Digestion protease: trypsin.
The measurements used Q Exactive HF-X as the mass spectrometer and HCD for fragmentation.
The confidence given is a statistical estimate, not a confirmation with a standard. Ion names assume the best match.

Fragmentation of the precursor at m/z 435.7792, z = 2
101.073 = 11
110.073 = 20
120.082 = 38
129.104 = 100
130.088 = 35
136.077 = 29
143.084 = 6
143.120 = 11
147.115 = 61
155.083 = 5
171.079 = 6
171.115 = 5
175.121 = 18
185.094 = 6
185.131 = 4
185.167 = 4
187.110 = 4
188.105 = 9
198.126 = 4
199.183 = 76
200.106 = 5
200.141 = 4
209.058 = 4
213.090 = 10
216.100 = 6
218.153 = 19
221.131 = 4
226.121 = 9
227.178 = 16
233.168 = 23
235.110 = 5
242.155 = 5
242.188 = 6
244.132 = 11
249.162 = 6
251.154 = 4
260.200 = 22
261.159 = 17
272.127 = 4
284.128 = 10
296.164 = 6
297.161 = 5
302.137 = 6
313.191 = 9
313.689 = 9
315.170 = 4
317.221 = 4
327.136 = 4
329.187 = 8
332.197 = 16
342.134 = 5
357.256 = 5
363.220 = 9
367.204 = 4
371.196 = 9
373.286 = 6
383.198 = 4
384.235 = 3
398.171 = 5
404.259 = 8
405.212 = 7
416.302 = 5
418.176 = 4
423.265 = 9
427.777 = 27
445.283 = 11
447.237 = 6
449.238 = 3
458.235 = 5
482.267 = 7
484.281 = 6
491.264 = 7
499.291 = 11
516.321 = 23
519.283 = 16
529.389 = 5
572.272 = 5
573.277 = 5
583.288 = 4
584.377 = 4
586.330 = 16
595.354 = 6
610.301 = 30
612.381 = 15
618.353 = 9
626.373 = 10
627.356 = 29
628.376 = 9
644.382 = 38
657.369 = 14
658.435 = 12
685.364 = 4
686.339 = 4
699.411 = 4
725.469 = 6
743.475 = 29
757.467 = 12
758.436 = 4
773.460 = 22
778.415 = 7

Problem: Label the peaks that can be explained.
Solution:
  147.115 y1
  261.159 y2
  332.197 y3
  445.283 y4
  516.321 y5
  644.382 y6
  757.467 y7
  227.178 b2
  129.104 y1-H2O
  130.088 y1-NH3
  244.132 y2-NH3
  315.170 y3-NH3
  499.291 y5-NH3
  627.356 y6-NH3
  199.183 a2
  313.191 internal IQA
  101.073 immonium Q

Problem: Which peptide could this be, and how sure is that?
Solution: IIQALANK
Confidence in the match: 99%
Runners-up: none
Another precursor seems to contribute: KGDVVLLK (2+), giving y2 260.200, y3 373.286, b6 612.381, b7 725.469, y7 743.475